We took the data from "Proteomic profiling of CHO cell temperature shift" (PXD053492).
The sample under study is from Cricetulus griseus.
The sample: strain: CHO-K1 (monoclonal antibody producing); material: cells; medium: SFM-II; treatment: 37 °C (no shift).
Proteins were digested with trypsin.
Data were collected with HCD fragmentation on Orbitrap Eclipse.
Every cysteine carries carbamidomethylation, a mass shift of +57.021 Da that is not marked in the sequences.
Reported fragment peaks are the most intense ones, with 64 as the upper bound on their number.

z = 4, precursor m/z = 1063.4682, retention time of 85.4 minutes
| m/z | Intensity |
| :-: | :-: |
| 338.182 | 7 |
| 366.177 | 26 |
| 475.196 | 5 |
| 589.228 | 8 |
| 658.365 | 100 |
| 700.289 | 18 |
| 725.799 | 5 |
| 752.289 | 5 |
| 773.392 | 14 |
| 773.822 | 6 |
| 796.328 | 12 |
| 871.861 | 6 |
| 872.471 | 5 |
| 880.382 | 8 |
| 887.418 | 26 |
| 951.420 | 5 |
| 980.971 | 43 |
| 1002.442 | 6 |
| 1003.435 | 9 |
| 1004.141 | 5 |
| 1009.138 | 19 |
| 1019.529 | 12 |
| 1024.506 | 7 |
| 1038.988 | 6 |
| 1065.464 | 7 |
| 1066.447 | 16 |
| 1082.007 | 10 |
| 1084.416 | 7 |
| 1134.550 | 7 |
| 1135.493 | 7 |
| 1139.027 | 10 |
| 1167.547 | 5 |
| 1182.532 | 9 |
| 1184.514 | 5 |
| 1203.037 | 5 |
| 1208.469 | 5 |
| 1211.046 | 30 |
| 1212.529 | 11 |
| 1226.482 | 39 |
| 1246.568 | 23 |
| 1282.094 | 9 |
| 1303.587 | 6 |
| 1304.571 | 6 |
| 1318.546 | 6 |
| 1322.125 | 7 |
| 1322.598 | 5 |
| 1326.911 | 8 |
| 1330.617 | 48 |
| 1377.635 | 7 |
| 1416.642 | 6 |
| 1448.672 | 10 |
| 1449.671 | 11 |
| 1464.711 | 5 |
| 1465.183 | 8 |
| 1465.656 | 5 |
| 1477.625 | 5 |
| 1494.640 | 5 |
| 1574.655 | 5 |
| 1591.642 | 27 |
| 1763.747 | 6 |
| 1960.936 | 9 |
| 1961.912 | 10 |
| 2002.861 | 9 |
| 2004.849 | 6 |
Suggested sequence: AAMGEEYKADCPPGNPAAGSNSDPDATKANEDFVDPWTVR
Certainty: 0.99
Close rivals: n/a
Modifications: only the fixed ones | Molecular formula: C180H268N50O66S2 | Monoisotopic mass: 4249.8593 Da | Precursor error: -3.7 ppm | Matched intensity: 73% | Bonds covered: 23 of 39 | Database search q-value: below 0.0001 | Species: Cricetulus griseus | Observed mass: 4249.844 Da | Order not fixed by the main ion series: A1-E6, P12-G14, S22-D23, P24-K28, P36-R40
Peak identities: y5 658.365; y6 773.392; y7 872.471; y8 1019.529; y9 1134.550; y11 1377.635; y12 1448.672; y17 1960.936; y17^2 980.971; y19^2 1082.007; y20^2 1139.027; y21^2 1182.532; y22^2 1211.046; y23^2 1246.568; y24^2 1282.094; y25^2 1330.617; y25^3 887.418; y29^3 1009.138; b6 589.228; b7 752.289; b8 880.382; b9 951.420; b10 1066.447; b11 1226.482; b14 1477.625; b15 1591.642; b15^2 796.328; b30^2 1494.640; b11-H2O 1208.469; b17-NH3^2 871.861; internal-PPGN 366.177; internal-KADC 475.196; y12 iso1 1449.671